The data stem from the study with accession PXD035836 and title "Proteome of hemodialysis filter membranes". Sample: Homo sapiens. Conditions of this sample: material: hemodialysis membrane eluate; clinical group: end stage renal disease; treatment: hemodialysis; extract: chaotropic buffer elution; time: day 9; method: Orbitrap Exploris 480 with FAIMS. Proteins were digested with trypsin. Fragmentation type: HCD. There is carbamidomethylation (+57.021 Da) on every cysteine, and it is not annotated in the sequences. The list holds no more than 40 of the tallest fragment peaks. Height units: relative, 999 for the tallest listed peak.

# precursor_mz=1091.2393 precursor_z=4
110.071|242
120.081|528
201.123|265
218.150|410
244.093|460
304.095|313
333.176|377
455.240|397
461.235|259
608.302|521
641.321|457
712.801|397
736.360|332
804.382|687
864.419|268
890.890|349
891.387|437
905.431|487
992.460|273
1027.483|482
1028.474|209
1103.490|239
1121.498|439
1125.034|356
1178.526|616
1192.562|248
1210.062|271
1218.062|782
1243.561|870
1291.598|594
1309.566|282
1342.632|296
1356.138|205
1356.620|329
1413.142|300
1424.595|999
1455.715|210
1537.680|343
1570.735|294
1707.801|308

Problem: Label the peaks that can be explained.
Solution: 218.150 is y2, 333.176 is y3, 461.235 is y4, 608.302 is y5, 736.360 is y6, 864.419 is y7, 1027.483 is y8, 1243.561 is y10, 1342.632 is y11, 1455.715 is y12, 1570.735 is y13, 1707.801 is y14, 1125.034 is y19++, 1218.062 is y21++, 1291.598 is y22++, 1413.142 is y24++, 455.240 is b4, 641.321 is b5, 804.382 is b6, 905.431 is b7, 992.460 is b8, 1121.498 is b9, 1178.526 is b10, 1309.566 is b11, 1424.595 is b12, 712.801 is b12++, 1537.680 is b13, 890.890 is b15++, 201.123 is y2-NH3, 1103.490 is b9-H2O, 244.093 is int(NE), 304.095 is int(GMD), 110.071 is immonium H, 120.081 is immonium F, 891.387 is b15++ M+1

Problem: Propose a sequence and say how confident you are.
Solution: AFVHWYTSEGMDINEFGEAENNIHDLVSEYQQFQDAK [99%]